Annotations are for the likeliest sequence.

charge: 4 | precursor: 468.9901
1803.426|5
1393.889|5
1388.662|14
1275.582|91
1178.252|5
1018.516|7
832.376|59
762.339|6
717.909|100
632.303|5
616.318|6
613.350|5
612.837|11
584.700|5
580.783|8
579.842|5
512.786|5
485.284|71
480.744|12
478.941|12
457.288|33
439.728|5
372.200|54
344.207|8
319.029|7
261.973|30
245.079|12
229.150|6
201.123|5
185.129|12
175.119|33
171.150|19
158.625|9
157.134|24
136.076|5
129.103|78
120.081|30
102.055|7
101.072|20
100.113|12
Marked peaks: 175.119 (y1+ +R) | 632.303 (y5+) | 832.376 (y7+ +AE) | 480.744 (y8++ +K) | 580.783 (y10++ +EA) | 1275.582 (y11+ +D) | 1388.662 (y12+ +L) | 372.200 (b3+ +RSQ) | 485.284 (b4+ +I) | 344.207 (a3+) | 457.288 (a4+) | 245.079 (int(DE)) | 101.072 (imm. Q) | 102.055 (imm. E)
Candidate: RSQILDEAKAEAEQER
Confidence: 0.99
Also possible: none found
Intensity explained: 51% | Bond coverage: 8 of 15 | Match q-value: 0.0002 | From protein: ATP synthase subunit b (atpF, P0ABA2) | Residues: 83-98 | Taxon: Escherichia coli | Precursor neutral mass: 1871.931 Da

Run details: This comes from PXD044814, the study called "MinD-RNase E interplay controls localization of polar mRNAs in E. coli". Sample species: Escherichia coli. Sample details: strain: chi1488 (minicell-producing); material: minicells (cell poles); extract: anti-GFP pull-down of MS2-GFP-bound RNA, on-bead tryptic digest. Digestion protease: trypsin. Spectra from Q Exactive Plus. Fragments with a clear isotope pattern were recalculated as singly charged ions.